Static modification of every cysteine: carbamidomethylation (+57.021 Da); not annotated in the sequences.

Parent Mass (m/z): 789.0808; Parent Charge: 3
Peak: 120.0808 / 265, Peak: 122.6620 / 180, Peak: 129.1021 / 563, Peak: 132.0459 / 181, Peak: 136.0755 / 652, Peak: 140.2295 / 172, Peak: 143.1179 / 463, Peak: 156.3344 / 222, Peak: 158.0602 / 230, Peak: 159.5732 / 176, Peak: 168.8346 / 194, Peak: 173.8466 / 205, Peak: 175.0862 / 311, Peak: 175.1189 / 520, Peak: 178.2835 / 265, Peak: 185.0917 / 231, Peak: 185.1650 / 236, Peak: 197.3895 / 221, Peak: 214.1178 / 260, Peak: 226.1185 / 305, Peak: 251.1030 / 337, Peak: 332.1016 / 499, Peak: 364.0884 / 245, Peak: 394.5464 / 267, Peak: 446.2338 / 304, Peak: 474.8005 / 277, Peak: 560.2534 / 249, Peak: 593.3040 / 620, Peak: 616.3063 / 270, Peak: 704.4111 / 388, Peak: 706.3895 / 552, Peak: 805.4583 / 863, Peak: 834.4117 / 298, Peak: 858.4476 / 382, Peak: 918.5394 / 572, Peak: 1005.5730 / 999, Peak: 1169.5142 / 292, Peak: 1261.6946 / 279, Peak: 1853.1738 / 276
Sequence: QKQYAPMSVAQQSLVLFAAER, 90%
Modified residues: none
Calculated mass: 2364.2260 Da
Error: -2.3 ppm
Matched intensity: 41%
Bond coverage: 8 of 20
Protein: ATP synthase subunit alpha (atpA, P0ABB2)
Position in protein: 433-453
Species: Escherichia coli
Peak identities:
175.1189 → y1 +R
446.2338 → y4 +AAE
593.3040 → y5 +F
706.3895 → y6 +L
805.4583 → y7 +V
918.5394 → y8 +L
1005.5730 → y9 +S
1261.6946 → y11 +QQ
120.0808 → b2-H2O++
136.0755 → immonium Y

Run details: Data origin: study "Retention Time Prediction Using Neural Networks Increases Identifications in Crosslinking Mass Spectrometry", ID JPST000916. Source organism: Escherichia coli. Sample conditions: material: Fanconi anaemia monoubiquitin ligase complex; extract: SCX fractionation; fraction: SCX 16. Cleaved with trypsin. Data acquired on Q Exactive.